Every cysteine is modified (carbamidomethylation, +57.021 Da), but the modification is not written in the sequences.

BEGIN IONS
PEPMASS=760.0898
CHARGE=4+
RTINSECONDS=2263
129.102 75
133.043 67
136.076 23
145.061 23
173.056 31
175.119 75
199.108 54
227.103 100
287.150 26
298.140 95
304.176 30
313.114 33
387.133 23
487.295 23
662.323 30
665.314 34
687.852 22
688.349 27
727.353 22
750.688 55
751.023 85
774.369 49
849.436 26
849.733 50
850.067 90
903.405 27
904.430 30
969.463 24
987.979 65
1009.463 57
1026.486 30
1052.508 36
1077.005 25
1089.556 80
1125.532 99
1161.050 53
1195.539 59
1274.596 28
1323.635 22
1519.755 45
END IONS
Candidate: (carb)-EGTCPEAPTDECKPVKWCALSHHER [confident]
Modified residues: carbamylation on the N-terminus; Chemical formula: C126H193N39O43S3; Calculated monoisotopic mass: 3036.3277 Da; Precursor error: +0.8 ppm; Bonds covered: 13 of 24; Source protein: Serotransferrin (TF, P02787); Residues: 347-371; Protein's organism: Homo sapiens; Observed mass: 3036.330 Da; Order not shown by the fragments: G2-C4, P5-E6, D10-K13, P14-V15, A19-L20, S21-E24
Assignments:
133.04 → Imm-C(cam)
145.06 → a1
173.06 → b1
175.12 → y1
199.11 → int. PT
227.10 → int. PE
298.14 → int. PEA
313.11 → b3-H2O
387.13 → int. CPE
662.32 → y10++
665.31 → y5
750.69 → y18+++
751.02 → y18+++ 13C
774.37 → y19+++
849.44 → y7
849.73 → y21+++
850.07 → y21+++ 13C
1009.46 → y8
1026.49 → y16++
1077.01 → y17++
1125.53 → y18++
1161.05 → y19++
1195.54 → y9
1323.64 → y10
1519.76 → y12

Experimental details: Sample: Homo sapiens. Protease for the digest: trypsin. The peptide ions were fragmented by HCD.